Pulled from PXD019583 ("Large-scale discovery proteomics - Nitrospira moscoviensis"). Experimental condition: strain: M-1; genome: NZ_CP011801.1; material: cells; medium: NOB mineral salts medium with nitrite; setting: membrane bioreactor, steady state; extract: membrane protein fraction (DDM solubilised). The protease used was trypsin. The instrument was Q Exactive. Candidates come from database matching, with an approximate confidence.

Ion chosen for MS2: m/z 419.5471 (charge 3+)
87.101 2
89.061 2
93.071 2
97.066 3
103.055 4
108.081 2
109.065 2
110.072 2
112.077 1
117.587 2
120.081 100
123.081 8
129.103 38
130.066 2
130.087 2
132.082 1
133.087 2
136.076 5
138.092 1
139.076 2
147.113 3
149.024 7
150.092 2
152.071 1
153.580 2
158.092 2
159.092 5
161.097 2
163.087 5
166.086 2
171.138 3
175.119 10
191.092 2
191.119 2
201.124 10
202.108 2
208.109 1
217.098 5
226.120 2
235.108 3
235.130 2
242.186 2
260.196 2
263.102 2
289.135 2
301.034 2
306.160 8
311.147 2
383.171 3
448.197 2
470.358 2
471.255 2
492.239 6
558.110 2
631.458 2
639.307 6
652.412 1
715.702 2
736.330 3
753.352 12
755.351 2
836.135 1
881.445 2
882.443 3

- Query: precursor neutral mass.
  1255.619 Da, the result of (m/z minus 1.00728) times 3.

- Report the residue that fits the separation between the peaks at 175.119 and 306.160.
  Here the gap is 131.041, a match for methionine (M) with its residue mass of 131.040.

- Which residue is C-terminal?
  R = arginine.

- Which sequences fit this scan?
  - FDLKNFWMR - 0.99

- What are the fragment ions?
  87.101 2 ?
89.061 2 ?
93.071 2 ?
97.066 3 ?
103.055 4 ?
108.081 2 ?
109.065 2 ?
110.072 2 ?
112.077 1 ?
117.587 2 ?
120.081 100 immonium F
123.081 8 ?
129.103 38 ?
130.066 2 ?
130.087 2 ?
132.082 1 ?
133.087 2 ?
136.076 5 ?
138.092 1 ?
139.076 2 ?
147.113 3 ?
149.024 7 ?
150.092 2 ?
152.071 1 ?
153.580 2 ?
158.092 2 y1-NH3
159.092 5 immonium W
161.097 2 ?
163.087 5 ?
166.086 2 ?
171.138 3 ?
175.119 10 y1
191.092 2 ?
191.119 2 ?
201.124 10 ?
202.108 2 ?
208.109 1 ?
217.098 5 ?
226.120 2 ?
235.108 3 a2
235.130 2 ?
242.186 2 internal LK
260.196 2 ?
263.102 2 b2
289.135 2 y2-NH3
301.034 2 ?
306.160 8 y2
311.147 2 ?
383.171 3 ?
448.197 2 internal NFW
470.358 2 ?
471.255 2 internal DLKN
492.239 6 y3
558.110 2 ?
631.458 2 ?
639.307 6 y4
652.412 1 ?
715.702 2 ?
736.330 3 y5-NH3
753.352 12 y5
755.351 2 ?
836.135 1 ?
881.445 2 y6
882.443 3 ?